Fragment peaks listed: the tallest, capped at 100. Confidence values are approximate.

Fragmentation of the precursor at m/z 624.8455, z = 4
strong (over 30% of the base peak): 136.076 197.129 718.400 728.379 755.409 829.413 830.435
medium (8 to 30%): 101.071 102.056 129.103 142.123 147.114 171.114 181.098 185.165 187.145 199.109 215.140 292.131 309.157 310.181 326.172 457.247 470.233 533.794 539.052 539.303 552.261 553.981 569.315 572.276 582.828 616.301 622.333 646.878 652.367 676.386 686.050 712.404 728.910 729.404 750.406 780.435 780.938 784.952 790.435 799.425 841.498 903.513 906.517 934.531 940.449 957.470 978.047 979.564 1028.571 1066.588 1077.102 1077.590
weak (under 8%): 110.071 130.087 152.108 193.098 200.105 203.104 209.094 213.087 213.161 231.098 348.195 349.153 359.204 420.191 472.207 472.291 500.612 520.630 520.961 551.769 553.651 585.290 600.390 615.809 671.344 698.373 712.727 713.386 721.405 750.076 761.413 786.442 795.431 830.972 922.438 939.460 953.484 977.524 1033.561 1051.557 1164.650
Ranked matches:
1. LTEPTSGEIIYKGQHLEKLSPR (99%)
PTMs: none
Formula: C111H182N30O35
Theoretical neutral mass: 2495.3384 Da
Share of listed intensity explained: 44%
Backbone bonds with an ion: 13 of 21
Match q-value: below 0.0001
Source protein: ABC transporter (DEACI_2835, A0A8S0WGT0)
Residues: 81-102
Species: Acididesulfobacillus acetoxydans
Marked peaks:
m/z 718.400: y19 3+
m/z 136.076: imm(Y)
m/z 197.129: b2-H2O
m/z 784.952: y13 2+
m/z 978.047: y17 2+
m/z 187.145: a2
m/z 539.303: y19 4+ iso1
m/z 652.367: y17 3+
m/z 215.140: b2
m/z 539.052: y19 4+
m/z 1028.571: y18 2+
m/z 326.172: b3-H2O
m/z 841.498: y14 2+
m/z 686.050: y18 3+
m/z 934.531: y16 2+
m/z 646.878: y11 2+
m/z 582.828: y10 2+
m/z 712.404: y6-NH3
m/z 102.056: imm(E)
m/z 1077.102: y19 2+
m/z 101.071: imm(Q)
m/z 979.564: y8
m/z 600.390: y5
m/z 1164.650: y10
m/z 472.207: int PTSGE
m/z 110.071: imm(H)
m/z 585.290: int PTSGEI
m/z 359.204: y3
m/z 761.413: y20 3+
m/z 713.386: b19 3+
m/z 472.291: y4
Likely interfering peptide: AGYQTGVDFYK/2 at m/z 624.80, with y1 147.114, b3 292.131, b4 420.191, y3 457.247, y4 572.276, y5 671.344, y7 829.413, y8 957.470

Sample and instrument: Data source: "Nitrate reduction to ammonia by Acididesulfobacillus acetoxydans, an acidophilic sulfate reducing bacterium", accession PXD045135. Taxonomy: Acididesulfobacillus acetoxydans. Sample details: strain: DSM 29876; material: cells; medium: anoxic basal medium with glycerol and yeast extract; time: mid-exponential phase; treatment: nitrate as electron acceptor (20 mM nitrate). Peptides were produced with trypsin as the protease. Instrument and fragmentation method: Orbitrap Exploris 480, HCD.